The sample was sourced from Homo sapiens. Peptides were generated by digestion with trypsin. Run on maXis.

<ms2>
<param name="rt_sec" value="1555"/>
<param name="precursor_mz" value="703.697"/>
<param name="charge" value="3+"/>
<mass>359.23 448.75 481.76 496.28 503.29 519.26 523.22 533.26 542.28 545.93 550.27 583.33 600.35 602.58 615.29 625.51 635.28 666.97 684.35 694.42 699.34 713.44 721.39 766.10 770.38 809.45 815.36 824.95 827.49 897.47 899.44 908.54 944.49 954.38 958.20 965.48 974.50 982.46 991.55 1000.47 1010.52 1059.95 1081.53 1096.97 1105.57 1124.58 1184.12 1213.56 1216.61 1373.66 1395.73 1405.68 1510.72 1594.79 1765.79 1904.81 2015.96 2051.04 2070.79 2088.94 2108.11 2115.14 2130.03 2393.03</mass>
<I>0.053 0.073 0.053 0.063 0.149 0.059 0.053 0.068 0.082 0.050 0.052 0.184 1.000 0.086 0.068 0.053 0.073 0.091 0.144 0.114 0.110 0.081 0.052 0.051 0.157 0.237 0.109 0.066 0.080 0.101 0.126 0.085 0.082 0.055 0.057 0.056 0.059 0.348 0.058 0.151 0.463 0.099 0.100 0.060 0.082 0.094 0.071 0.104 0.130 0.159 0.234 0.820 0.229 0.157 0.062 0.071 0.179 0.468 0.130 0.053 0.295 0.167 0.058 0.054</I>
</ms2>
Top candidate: HQLYIDETVNS(-h2o)NIPTNLR (confidence 60%)
Assignments: y4 503.29 | y5 600.35 | y6 713.44 | y8++ 448.75 | y9 1010.52 | b4 542.28 | b6 770.38 | b7 899.44 | b8 1000.47 | b9++ 550.27 | y5-NH3 583.33 | y7-H2O 809.45 | b8-H2O 982.46 | b9-H2O 1081.53